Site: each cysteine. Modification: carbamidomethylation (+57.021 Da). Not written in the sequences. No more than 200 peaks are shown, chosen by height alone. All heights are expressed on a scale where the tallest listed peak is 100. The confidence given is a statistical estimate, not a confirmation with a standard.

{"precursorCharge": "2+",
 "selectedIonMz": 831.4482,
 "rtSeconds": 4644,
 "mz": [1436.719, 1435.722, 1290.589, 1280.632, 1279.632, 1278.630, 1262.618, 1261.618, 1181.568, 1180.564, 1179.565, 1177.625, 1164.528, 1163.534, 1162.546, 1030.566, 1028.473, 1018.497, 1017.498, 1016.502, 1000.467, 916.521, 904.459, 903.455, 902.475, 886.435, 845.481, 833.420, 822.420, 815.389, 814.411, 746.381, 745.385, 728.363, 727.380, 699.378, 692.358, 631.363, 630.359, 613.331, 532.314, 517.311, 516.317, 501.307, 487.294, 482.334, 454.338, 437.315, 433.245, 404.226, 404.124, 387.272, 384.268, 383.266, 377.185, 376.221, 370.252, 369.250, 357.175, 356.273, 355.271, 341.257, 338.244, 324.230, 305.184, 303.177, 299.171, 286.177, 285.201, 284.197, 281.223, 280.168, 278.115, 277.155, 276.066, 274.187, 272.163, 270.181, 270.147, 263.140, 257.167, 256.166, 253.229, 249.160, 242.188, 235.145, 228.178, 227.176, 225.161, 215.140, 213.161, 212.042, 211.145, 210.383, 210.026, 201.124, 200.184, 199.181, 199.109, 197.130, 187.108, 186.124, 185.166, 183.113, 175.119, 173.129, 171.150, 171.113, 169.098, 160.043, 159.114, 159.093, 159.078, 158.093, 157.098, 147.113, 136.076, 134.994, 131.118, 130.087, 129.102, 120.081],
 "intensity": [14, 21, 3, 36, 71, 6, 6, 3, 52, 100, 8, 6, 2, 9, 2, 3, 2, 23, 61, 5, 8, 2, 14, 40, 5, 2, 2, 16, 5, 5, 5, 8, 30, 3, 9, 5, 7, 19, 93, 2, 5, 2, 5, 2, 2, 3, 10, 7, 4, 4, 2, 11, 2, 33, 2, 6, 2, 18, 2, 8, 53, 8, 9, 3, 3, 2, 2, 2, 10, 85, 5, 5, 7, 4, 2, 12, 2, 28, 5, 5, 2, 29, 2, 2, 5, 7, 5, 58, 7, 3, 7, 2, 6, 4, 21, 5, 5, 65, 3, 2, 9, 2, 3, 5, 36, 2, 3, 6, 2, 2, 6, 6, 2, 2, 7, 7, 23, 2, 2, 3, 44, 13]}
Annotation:
- internal GV-CO, 129.102
- imm Y, 136.076
- internal GV, 157.098
- y(1)-NH3, 158.093
- internal AS, 159.078
- internal LG, 171.113
- y(1), 175.119
- internal LV-CO, 185.166
- a(2), 199.181
- a(2) M+1, 200.184
- internal LV, 213.161
- b(2), 227.176
- b(2) M+1, 228.178
- internal VY-CO, 235.145
- internal GVV, 256.166
- internal GVV M+1, 257.167
- internal VY, 263.140
- internal LGV, 270.181
- y(2), 274.187
- internal YN, 278.115
- b(3), 284.197
- b(3) M+1, 285.201
- a(4), 355.271
- a(4) M+1, 356.273
- internal NEL, 357.175
- internal LGVV, 369.250
- internal LGVV M+1, 370.252
- internal VYN, 377.185
- b(4), 383.266
- b(4) M+1, 384.268
- y(3), 387.272
- a(5), 454.338
- b(5), 482.334
- y(4), 516.317
- y(5)-NH3, 613.331
- y(5), 630.359
- y(5) M+1, 631.363
- y(6)-H2O, 727.380
- y(6)-NH3, 728.363
- y(6), 745.385
- y(7)-H2O, 814.411
- y(7)-NH3, 815.389
- y(8)-NH3, 886.435
- y(8), 903.455
- y(8) M+1, 904.459
- y(9)-NH3, 1000.467
- y(9), 1017.498
- y(9) M+1, 1018.497
- y(10)-H2O, 1162.546
- y(10)-NH3, 1163.534
- y(10)-NH3 M+1, 1164.528
- y(10), 1180.564
- y(10) M+1, 1181.568
- y(11)-H2O, 1261.618
- y(11), 1279.632
- y(11) M+1, 1280.632
- y(13), 1435.722
- y(13) M+1, 1436.719
Candidate: LLGVVYNASN(deam)NELVR [98%]
PTMs: deamidation on N10
Molecular formula: C73H120N20O24
Calculated mass: 1660.8784 Da
Mass error: +2.1 ppm
Explained intensity: 80%
Bonds covered: 12 of 14
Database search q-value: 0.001
From protein: 40S ribosomal protein S8 (BN1205_006420, B6KGK3)
Protein's organism: Toxoplasma gondii
Observed mass: 1660.882 Da
Residues whose order the peaks leave open: A8-S9

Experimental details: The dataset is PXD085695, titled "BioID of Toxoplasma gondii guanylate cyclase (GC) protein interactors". The sample material stems from Toxoplasma gondii RH. The protein sample was treated with trypsin for digestion. Instrument for these spectra: Q Exactive.